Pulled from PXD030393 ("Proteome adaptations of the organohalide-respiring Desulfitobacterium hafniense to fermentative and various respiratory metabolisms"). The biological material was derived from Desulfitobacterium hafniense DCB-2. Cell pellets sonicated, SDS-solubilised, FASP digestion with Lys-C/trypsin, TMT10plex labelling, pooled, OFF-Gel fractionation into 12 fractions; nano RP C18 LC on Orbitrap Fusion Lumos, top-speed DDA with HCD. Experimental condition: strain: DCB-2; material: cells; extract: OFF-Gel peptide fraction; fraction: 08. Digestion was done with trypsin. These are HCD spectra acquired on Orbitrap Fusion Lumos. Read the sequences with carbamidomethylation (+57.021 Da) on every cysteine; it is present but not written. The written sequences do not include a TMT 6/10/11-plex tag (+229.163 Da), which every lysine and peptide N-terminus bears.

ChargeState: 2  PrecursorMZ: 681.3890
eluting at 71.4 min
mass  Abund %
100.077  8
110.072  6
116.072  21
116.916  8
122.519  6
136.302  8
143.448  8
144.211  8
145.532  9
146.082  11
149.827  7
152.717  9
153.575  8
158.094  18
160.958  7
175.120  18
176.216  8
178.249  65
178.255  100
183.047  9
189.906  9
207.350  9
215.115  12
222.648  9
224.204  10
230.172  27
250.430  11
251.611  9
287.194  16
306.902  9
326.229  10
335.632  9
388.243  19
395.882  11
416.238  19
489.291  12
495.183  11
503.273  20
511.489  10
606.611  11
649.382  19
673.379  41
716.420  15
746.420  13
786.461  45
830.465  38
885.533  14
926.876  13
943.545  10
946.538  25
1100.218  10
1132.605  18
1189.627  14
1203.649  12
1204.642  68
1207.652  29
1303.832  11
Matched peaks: y1 +R (175.120); y8 (746.420); y10 +SI (946.538); b1 +G (287.194); b2 +E (416.238); b3 +S (503.273); b5 +IG (673.379); b6 +L (786.461); b7 +V (885.533); y1-NH3 (158.094); y2-NH3 (215.115); a2 (388.243); intact tag (230.172)
Candidate: GESIGLVGSTGR, probability 99%
PTMs: only the fixed ones
Elemental formula: C54[13C]4H101N16[15N]O20
Monoisotopic mass: 1360.7513 Da
Bonds covered: 8 of 11
Protein's organism: Desulfitobacterium hafniense
Neutral mass: 1360.763 Da